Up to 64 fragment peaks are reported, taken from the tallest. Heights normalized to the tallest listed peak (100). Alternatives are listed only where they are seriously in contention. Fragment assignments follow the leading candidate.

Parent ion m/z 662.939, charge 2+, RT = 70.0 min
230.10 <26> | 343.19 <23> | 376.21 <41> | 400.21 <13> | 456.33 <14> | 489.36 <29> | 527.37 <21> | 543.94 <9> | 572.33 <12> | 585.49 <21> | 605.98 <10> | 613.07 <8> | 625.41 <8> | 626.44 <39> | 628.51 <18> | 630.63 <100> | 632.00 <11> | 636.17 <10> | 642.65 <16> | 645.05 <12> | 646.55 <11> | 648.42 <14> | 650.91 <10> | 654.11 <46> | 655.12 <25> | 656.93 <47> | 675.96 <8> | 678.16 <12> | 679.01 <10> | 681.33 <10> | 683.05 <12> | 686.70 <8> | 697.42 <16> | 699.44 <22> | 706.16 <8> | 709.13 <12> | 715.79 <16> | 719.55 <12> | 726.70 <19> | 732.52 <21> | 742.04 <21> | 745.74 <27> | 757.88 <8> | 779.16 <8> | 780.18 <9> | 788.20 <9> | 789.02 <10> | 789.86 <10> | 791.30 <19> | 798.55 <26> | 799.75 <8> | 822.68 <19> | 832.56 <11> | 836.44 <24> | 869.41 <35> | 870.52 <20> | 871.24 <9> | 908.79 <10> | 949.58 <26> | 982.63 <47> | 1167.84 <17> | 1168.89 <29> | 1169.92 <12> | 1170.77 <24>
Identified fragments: {"y1 +K(tmt)": 376.21, "y2 +I": 489.36, "y3 +H": 626.44, "y4 +A": 697.42, "y5 +T": 798.55, "y6 +A": 869.41, "y7 +I": 982.63, "b1 +(tmt)-I": 343.19, "b2 +I": 456.33, "b3 +A": 527.37, "b4 +T": 628.51, "b5 +A": 699.44, "b6 +H": 836.44, "b7 +I": 949.58, "b5-H2O": 681.33, "parent-H2O++": 654.11, "y6 iso1": 870.52}
Assignment: (tmt)-IIATAHIK(tmt)
Probability correct: 99%
Elemental formula: C56[13C]8H111N13[15N]2O14 | Calculated mass: 1323.8644 Da | Explained intensity: 37% | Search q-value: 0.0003 | Taxon: Homo sapiens | Precursor neutral mass: 1323.863 Da | Residues whose order the peaks leave open: none

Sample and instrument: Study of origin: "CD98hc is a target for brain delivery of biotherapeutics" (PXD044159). Taxonomy: Homo sapiens. Protease: trypsin. How were the spectra acquired? On Orbitrap Fusion, using CID. Fragment tolerance: 0.5 m/z.